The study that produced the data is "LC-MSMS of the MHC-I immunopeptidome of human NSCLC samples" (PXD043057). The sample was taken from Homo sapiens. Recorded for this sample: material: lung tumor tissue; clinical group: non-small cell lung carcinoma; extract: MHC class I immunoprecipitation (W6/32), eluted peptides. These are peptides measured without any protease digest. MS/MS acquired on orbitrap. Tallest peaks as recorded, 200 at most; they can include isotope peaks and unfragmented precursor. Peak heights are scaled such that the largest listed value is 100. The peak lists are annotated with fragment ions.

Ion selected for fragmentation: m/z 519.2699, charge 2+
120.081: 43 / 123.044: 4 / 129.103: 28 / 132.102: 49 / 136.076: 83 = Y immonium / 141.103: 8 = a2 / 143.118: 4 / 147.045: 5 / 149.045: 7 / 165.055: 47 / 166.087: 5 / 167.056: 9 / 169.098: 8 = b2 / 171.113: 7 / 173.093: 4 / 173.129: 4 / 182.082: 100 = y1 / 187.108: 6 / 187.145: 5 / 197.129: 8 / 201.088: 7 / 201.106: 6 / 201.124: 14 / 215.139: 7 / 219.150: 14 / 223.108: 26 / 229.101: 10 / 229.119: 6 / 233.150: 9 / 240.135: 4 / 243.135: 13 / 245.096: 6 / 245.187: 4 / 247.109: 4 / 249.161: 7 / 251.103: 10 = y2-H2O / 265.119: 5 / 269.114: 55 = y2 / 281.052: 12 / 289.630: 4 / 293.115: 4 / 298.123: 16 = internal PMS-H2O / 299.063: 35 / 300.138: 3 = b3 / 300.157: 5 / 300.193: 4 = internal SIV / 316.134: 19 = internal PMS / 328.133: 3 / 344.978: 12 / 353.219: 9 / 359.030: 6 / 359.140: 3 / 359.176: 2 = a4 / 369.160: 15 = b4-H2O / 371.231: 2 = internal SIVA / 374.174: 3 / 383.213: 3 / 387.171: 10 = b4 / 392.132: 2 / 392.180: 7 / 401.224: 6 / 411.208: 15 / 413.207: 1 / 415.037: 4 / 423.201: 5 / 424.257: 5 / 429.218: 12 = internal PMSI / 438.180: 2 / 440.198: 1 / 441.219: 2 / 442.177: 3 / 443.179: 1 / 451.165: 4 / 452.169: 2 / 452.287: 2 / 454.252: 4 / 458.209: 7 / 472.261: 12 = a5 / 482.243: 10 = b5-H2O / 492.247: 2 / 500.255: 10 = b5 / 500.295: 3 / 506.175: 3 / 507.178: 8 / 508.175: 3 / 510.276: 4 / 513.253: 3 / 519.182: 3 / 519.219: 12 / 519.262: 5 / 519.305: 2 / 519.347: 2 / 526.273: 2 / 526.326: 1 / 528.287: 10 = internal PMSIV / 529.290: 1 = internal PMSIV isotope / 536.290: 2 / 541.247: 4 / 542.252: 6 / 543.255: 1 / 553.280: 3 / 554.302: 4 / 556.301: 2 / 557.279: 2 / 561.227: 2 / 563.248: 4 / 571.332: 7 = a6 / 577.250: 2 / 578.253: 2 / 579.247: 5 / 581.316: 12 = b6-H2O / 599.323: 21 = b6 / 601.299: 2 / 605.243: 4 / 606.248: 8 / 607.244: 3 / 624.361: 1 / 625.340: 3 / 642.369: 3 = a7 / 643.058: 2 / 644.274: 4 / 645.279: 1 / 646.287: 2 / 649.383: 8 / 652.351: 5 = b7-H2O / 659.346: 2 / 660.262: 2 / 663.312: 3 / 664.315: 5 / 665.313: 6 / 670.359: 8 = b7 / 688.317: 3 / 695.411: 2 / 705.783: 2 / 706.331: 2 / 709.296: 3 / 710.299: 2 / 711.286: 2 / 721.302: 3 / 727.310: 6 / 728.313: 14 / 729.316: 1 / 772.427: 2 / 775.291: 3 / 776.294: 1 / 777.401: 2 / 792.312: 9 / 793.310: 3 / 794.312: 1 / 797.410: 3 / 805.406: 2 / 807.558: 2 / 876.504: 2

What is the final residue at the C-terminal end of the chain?
Tyrosine, i.e. Y.

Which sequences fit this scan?
APMSIVAVSY - almost certain

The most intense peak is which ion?
That's y1 at m/z 182.082, in other words the last residue (Y), charge 1+.

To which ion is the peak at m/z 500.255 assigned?
That's b5 at m/z 500.255, in other words the first 5 residues (APMSI), charge 1+.

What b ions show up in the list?
b2, b3, b4, b5, b6 and b7.

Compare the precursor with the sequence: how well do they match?
Theoretical m/z = 519.2704, thus error = -1.0 ppm.